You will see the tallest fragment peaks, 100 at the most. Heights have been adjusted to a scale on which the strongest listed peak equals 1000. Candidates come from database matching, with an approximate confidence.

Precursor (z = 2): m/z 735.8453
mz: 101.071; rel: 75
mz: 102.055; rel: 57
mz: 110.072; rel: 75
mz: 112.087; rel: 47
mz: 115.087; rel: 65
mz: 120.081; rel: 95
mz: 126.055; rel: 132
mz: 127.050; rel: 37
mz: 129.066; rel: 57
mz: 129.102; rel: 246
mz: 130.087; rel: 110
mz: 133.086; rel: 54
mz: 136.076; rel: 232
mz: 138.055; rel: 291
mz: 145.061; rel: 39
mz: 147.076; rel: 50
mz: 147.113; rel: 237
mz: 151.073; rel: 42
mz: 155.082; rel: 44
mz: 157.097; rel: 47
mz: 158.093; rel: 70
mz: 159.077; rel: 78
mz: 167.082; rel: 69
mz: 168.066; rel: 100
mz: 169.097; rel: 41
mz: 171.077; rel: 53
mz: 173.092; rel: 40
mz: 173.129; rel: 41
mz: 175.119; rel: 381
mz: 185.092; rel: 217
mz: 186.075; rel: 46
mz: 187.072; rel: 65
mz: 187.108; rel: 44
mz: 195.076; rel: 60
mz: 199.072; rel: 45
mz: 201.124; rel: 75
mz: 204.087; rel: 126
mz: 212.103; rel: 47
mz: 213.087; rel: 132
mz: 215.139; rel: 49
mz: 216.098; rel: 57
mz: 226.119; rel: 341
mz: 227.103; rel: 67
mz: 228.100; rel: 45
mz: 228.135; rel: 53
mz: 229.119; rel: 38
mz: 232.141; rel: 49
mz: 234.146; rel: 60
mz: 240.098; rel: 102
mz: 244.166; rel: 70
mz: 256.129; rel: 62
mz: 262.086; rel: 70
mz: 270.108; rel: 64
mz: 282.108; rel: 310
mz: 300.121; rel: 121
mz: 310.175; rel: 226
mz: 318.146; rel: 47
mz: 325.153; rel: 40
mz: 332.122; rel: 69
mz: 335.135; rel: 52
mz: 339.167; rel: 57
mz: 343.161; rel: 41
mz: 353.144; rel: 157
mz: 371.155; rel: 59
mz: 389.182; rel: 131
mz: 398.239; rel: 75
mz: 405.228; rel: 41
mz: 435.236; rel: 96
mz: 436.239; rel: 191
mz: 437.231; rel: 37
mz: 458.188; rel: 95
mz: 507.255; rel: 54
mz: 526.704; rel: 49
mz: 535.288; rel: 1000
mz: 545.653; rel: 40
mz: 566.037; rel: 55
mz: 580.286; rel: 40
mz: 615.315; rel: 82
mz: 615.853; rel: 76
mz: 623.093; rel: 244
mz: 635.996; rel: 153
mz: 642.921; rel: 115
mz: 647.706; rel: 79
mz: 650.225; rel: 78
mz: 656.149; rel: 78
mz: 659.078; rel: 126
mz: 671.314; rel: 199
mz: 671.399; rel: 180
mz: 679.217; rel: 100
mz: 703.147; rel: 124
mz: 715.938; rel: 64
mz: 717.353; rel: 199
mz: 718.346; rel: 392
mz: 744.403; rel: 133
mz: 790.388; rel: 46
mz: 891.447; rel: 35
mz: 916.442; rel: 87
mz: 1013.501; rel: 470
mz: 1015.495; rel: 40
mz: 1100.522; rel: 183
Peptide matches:
- DPSASPGDAGEQAIR - 0.99
Modifications: none | Formula: C59H95N19O25 | Error: +0.9 ppm | Cleavages seen: 7 of 14 | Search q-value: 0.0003 | Taxon: Homo sapiens | Observed mass: 1469.676 Da | Residues the ladder does not order: D1-P2, G7-D8, A9-I14
Assigned peaks: 1013.501 y10+ | 175.119 y1+ | 282.108 b3-H2O+ | 185.092 a2+ | 1100.522 y11+ | 353.144 b4-H2O+ | 744.403 y7+ | 213.087 b2+ | 300.121 b3+ | 458.188 b5+ | 916.442 y9+ | 101.071 imm(Q) | 158.093 y1-NH3+ | 270.108 internal PGD | 256.129 internal PSA | 195.076 b2-H2O+ | 371.155 b4+ | 102.055 imm(E) | 507.255 y10++ | 112.087 imm(R-NH3) | 343.161 a4+

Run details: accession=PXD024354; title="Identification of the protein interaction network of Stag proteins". The specimen is from Homo sapiens. Experimental condition: strain: HCT116 RAD21-mAID-mClover OsTIR1; material: chromatin-bound protein immunoprecipitate. Digestion protease: trypsin. Analysis was carried out on Q Exactive. Fragments with a clear isotope pattern were recalculated as singly charged ions.